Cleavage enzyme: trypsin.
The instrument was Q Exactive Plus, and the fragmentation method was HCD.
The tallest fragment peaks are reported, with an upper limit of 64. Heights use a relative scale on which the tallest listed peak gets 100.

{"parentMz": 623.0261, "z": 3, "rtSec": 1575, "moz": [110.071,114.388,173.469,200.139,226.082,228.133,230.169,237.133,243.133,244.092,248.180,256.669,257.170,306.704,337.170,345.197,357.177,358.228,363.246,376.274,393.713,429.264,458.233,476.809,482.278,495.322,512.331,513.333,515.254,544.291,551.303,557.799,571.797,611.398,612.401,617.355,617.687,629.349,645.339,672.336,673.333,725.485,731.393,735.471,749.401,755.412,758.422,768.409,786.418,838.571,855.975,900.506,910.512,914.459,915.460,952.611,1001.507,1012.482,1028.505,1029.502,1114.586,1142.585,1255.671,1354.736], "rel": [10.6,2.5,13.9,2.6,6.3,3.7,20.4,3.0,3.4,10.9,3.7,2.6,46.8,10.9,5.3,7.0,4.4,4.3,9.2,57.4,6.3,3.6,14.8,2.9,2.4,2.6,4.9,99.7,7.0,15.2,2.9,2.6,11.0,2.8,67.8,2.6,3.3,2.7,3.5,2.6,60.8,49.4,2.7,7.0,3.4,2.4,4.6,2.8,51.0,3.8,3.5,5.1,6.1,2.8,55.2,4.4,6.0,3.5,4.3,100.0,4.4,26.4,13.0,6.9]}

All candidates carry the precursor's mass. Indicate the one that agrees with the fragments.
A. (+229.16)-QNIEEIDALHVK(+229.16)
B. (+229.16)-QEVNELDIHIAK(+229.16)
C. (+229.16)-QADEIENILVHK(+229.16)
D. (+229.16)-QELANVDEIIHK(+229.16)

C ((+229.16)-QADEIENILVHK(+229.16)).

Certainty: 99%
What each peak is: 376.27 is y1, 513.33 is y2, 257.17 is y2^2, 612.40 is y3, 306.70 is y3^2, 725.49 is y4, 363.25 is y4^2, 838.57 is y5, 952.61 is y6, 476.81 is y6^2, 358.23 is b1, 429.26 is b2, 544.29 is b3, 673.33 is b4, 786.42 is b5, 915.46 is b6, 1029.50 is b7, 1142.59 is b8, 1255.67 is b9, 1354.74 is b10, 495.32 is y2-H2O, 768.41 is b5-H2O, 1012.48 is b7-NH3, 645.34 is a4, 758.42 is a5, 1001.51 is a7, 1114.59 is a8, 617.36 is parent-NH3^3, 200.14 is int(NI-CO), 226.08 is int(EN-H2O), 228.13 is int(NI), 237.13 is int(VH), 243.13 is int(EI), 244.09 is int(EN), 357.18 is int(IEN), 110.07 is imm. H, 230.17 is cleaved tag, 617.69 is parent-NH3^3+i